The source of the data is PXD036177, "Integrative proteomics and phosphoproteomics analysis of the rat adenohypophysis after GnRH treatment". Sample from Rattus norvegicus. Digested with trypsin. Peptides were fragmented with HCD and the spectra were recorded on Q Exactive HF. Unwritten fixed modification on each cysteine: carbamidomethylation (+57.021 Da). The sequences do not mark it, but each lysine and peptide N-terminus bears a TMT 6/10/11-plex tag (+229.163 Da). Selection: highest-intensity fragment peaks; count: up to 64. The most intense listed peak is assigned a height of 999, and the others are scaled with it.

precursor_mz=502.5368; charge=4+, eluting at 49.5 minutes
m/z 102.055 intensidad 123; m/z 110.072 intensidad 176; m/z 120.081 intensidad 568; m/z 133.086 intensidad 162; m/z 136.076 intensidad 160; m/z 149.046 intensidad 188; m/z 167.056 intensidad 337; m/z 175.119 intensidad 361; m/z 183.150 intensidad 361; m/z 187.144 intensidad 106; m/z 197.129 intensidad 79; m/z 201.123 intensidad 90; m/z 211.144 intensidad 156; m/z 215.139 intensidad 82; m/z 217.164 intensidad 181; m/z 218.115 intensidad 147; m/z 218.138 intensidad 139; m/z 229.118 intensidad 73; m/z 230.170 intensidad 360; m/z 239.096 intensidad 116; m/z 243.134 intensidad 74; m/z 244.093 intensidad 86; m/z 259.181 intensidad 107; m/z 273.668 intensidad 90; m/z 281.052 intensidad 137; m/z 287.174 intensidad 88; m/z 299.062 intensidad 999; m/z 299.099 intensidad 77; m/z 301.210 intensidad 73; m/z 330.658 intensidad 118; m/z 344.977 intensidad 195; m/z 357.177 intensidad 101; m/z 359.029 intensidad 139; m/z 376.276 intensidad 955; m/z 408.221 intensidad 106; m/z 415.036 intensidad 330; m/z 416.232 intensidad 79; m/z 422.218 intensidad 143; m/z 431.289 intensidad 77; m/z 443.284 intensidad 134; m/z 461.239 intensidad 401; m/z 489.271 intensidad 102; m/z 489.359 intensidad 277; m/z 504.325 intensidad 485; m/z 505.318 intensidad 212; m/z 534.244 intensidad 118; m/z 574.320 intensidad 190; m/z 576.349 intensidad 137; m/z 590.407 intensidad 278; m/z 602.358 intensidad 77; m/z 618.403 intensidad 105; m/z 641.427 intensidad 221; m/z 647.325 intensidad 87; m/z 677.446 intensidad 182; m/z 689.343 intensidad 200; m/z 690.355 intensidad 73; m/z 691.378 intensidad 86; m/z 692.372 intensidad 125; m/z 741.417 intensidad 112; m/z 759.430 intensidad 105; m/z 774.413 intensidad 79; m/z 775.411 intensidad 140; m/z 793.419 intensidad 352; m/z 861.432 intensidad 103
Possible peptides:
1. ACIDTALENLSTLK (99%)
PTMs: only the fixed ones
Calculated monoisotopic mass: 2006.1124 Da
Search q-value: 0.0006
Organism: Rattus norvegicus
Order not shown by the fragments: T5-A6, L7-L10
Labelled peaks:
y1	376.276
y2	489.359
y3	590.407
y4	677.446
b1	301.210
b2	461.239
b3	574.320
b4	689.343
b6	861.432
int. LEN	357.177
immonium E	102.055
cleaved tag	230.170